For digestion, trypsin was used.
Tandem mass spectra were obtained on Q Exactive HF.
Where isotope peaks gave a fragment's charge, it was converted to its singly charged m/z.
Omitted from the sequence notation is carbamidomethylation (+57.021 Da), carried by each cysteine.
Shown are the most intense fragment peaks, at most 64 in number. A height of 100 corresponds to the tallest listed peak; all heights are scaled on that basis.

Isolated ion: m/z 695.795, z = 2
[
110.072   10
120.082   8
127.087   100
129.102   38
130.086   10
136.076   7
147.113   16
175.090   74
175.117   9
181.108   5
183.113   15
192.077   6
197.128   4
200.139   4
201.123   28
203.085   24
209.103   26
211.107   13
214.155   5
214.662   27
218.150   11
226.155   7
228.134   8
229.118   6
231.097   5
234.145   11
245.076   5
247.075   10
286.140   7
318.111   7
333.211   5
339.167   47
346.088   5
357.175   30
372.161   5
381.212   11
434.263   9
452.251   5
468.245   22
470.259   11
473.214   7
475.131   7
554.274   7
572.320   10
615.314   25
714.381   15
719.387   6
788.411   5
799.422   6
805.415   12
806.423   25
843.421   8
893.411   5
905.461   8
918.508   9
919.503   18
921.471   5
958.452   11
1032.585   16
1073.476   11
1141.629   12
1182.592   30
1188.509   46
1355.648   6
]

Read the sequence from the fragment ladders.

The precursor ion (m/z 695.795, charge 2+) has a neutral mass of 1389.575 Da.

The y series goes from the C-terminus, and its starting value is water plus a proton (19.018):
y1 147.113: +128.095 = K
y2 218.150: +71.037 = A
y3 381.212: +163.062 = Y
y4 468.245: +87.033 = S
y5 615.314: +147.069 = F
y6 714.381: +99.067 = V
y7 843.421: +129.040 = E
y8 958.452: +115.031 = D
y9 1073.476: +115.024 = D
y10 1188.509: +115.033 = D
Last y ion to whole peptide (MH+): 202.07 = a gap that may be A + M, or D + S (this step gives no order)

The b series goes from the N-terminus, and its starting value is a proton (1.007):
b2 203.085: +202.078 = a gap that may be A + M, or D + S, or T + T (this step gives no order)
b3 318.111: +115.026 = D

That gives <202.078>DDDEVFSYAK; these steps do not settle the rest.

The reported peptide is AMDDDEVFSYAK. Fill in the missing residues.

202.078 Da is AM, whose residues add up to 202.078.
Calculated mass 1389.576 Da; observed 1389.575 Da.

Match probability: 99%
Ions assigned: [(147.113, "y1"), (218.150, "y2"), (381.212, "y3"), (468.245, "y4"), (615.314, "y5"), (714.381, "y6"), (843.421, "y7"), (958.452, "y8"), (1073.476, "y9"), (1188.509, "y10"), (203.085, "b2"), (318.111, "b3"), (129.102, "y1-H2O"), (130.086, "y1-NH3"), (200.139, "y2-H2O"), (201.123, "y2-NH3"), (175.090, "a2"), (346.088, "int(DDD)"), (475.131, "int(DDDE)"), (120.082, "immonium F"), (136.076, "immonium Y")]